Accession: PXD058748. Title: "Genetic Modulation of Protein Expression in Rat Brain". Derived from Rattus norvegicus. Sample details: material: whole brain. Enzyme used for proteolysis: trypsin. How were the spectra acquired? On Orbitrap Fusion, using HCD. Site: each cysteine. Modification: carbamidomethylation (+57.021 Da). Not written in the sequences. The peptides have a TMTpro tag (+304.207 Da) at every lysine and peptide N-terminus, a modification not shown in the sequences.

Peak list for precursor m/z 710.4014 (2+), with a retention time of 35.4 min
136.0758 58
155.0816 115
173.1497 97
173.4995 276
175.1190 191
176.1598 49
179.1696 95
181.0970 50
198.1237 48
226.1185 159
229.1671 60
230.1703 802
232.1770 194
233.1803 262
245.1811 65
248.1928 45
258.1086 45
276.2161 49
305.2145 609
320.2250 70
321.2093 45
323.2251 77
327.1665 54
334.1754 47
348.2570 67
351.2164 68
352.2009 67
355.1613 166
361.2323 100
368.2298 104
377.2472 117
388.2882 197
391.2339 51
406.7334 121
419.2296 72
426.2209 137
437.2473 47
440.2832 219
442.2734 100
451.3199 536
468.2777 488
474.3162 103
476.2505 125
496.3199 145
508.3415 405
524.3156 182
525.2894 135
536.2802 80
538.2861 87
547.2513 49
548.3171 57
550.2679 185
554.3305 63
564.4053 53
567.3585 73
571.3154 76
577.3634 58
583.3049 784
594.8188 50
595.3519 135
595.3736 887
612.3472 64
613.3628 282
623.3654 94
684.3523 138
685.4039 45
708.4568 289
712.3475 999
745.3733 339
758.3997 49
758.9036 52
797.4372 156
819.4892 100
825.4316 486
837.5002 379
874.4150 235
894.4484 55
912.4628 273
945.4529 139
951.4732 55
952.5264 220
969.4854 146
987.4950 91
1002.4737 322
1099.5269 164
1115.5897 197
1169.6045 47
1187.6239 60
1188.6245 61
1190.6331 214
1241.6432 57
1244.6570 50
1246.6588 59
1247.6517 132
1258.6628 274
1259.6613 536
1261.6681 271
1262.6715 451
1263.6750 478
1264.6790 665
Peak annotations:
| m/z | ion |
|---|---|
| 136.0758 | immonium Y |
| 305.2145 | cleaved tag |
| 440.2832 | a1 |
| 451.3199 | y1 |
| 468.2777 | b1 |
| 508.3415 | y2 |
| 577.3634 | y3-H2O |
| 583.3049 | b2 |
| 595.3736 | y3 |
| 684.3523 | a3 |
| 708.4568 | y4 |
| 712.3475 | b3 |
| 797.4372 | a4 |
| 819.4892 | y5-H2O |
| 825.4316 | b4 |
| 837.5002 | y5 |
| 894.4484 | b5-H2O |
| 912.4628 | b5 |
| 951.4732 | b6-H2O |
| 952.5264 | y6 |
| 969.4854 | b6 |
Matches:
* YDEISGK | 0.99
Mods: only the fixed ones
Formula: C51[13C]14H104N10[15N]4O20
Matched intensity: 39%
Backbone bonds with an ion: 6 of 6
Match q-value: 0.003
Protein: Teneurin-2 (Tenm2, Q9R1K2)
Residues: 2119-2125
Observed mass: 1418.788 Da
Order not fixed by the main ion series: none